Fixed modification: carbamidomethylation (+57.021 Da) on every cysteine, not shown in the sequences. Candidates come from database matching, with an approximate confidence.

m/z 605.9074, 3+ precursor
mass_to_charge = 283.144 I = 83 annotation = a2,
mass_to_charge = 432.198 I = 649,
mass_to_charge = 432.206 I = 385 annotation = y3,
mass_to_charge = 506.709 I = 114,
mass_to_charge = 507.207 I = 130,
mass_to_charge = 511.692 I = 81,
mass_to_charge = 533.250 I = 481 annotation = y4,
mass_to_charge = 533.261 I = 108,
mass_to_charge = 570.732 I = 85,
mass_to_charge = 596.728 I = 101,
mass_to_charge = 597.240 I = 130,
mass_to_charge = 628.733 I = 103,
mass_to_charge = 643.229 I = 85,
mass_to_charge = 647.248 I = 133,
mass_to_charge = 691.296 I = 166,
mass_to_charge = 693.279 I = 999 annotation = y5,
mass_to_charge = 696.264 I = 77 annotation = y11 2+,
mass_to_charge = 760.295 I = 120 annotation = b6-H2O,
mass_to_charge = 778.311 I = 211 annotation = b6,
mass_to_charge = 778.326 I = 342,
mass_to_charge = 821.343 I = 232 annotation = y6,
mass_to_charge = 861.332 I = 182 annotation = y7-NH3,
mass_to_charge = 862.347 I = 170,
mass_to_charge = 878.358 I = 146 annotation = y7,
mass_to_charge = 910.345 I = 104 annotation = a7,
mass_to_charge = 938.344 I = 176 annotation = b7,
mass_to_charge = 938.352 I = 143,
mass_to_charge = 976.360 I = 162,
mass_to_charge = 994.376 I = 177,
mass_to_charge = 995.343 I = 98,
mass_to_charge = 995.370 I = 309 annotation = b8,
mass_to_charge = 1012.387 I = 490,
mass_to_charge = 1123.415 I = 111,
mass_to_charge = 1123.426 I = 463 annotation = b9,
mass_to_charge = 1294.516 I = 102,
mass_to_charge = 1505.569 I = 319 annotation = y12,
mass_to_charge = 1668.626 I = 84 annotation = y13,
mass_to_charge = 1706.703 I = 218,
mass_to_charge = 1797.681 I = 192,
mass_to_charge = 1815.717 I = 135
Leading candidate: FYNHESCGQCTPCR (confidence 99%)
Monoisotopic mass: 1814.6923 Da
Error: +4.4 ppm
Cleavages seen: 9 of 13
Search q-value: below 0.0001
Source protein: NADH-quinone oxidoreductase subunit F (nuoF, A0A3M7TES4)
Taxon: Chryseobacterium nematophagum
Residues whose order the peaks leave open: H4-S6, P12-R14

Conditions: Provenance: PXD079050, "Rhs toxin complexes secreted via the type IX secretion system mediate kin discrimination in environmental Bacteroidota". Organism(s): Chryseobacterium nematophagum. Sample details: material: culture supernatant (secreted proteins); genotype: wild type; time: overnight culture; extract: TCA precipitation. Peptides were produced with trypsin as the protease. Analysis was carried out on timsTOF HT.